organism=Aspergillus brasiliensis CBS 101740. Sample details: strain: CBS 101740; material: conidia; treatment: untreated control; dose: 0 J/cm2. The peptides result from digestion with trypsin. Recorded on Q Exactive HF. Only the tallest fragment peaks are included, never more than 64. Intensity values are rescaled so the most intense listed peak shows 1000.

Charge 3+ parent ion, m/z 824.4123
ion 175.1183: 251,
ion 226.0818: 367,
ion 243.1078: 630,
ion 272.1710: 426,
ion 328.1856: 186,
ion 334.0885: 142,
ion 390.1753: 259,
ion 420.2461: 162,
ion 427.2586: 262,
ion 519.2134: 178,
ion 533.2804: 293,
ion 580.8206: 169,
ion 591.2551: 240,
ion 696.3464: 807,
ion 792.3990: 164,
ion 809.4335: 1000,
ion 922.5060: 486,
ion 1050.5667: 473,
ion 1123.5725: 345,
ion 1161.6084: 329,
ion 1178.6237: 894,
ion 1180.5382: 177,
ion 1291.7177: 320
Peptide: NQFEAQYNNAIQQLLYNFPR - secure
Mods: none
Elemental formula: C112H163N31O33
Theoretical neutral mass: 2470.2030 Da
Precursor mass error: +4.9 ppm
Source protein: Glutathione S-transferase omega-like 2 (ASPBRDRAFT_59296, A0A1L9U5A7)
Position in protein: 679-698
Observed mass: 2470.215 Da
Annotation: [(175.1183, "y1+"), (226.0818, "b2-NH3+"), (243.1078, "b2+"), (272.1710, "y2+"), (390.1753, "b3+"), (519.2134, "b4+"), (533.2804, "y4+"), (696.3464, "y5+"), (792.3990, "y6-NH3+"), (809.4335, "y6+"), (922.5060, "y7+"), (1050.5667, "y8+"), (1161.6084, "y9-NH3+"), (1178.6237, "y9+"), (1291.7177, "y10+")]